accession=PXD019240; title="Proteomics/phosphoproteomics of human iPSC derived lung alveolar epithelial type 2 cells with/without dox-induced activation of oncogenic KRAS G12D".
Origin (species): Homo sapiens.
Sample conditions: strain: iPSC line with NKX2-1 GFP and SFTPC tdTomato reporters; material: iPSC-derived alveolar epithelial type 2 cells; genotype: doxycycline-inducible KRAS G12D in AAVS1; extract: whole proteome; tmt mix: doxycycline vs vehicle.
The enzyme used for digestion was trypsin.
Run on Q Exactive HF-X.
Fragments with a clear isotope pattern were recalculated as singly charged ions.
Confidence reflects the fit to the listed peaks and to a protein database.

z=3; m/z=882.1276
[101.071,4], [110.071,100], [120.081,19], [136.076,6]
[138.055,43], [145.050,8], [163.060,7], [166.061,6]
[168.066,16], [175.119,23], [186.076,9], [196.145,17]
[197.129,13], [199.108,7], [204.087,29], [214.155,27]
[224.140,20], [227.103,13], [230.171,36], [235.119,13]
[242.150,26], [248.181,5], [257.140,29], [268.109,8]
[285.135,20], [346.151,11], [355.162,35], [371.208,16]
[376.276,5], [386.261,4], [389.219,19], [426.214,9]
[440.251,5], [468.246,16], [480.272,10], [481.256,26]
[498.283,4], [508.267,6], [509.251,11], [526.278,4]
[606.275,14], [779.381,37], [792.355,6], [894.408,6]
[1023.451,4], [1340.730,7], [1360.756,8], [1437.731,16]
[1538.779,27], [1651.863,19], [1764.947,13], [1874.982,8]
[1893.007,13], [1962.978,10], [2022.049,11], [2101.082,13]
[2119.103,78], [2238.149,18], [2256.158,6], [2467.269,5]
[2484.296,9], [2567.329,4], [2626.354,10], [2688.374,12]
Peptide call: QLFHPEQLITGK[+229.1629]EDAANNYAR
Confidence in the match: 0.99
Lower-ranked matches: none
Modifications: a TMT 6/10/11-plex tag on K12
Molecular formula: C114[13C]4H183N32[15N]O36
Explained intensity: 70%
Precursor neutral mass: 2643.361 Da
Labelled peaks: 175.119 = y1; 779.381 = y7; 894.408 = y8; 1023.451 = y9; 1437.731 = y11; 1538.779 = y12; 1651.863 = y13; 1764.947 = y14; 1893.007 = y15; 2022.049 = y16; 2119.103 = y17; 2256.158 = y18; 242.150 = b2; 389.219 = b3; 526.278 = b4; 1874.982 = y15-H2O; 2101.082 = y17-H2O; 2238.149 = y18-H2O; 224.140 = b2-H2O; 371.208 = b3-H2O; 508.267 = b4-H2O; 509.251 = b4-NH3; 101.071 = a1; 214.155 = a2; 498.283 = a4; 199.108 = PE-CO internal; 227.103 = PE internal; 235.119 = HP internal; 257.140 = FH-CO internal; 285.135 = FH internal; 355.162 = PEQ internal; 468.246 = PEQL internal; 110.071 = imm H; 120.081 = imm F; 136.076 = imm Y; 230.171 = whole tag